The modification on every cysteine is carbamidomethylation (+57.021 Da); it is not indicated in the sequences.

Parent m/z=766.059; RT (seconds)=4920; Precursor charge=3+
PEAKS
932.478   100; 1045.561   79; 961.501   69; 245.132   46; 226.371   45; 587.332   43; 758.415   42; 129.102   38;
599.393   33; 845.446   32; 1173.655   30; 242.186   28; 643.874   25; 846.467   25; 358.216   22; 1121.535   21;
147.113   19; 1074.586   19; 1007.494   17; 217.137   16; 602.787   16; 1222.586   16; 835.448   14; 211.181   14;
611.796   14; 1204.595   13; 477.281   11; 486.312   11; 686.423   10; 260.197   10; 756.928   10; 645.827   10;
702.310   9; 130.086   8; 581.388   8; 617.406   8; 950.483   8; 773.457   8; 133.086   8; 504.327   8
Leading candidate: not identified

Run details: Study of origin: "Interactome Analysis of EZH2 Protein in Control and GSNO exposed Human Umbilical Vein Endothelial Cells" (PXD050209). The sample was obtained from Homo sapiens. Recorded for this sample: strain: HUVEC; material: endothelial cell lysate; extract: EZH2 immunoprecipitate. Protease: trypsin. Setup: Orbitrap Exploris 240, HCD.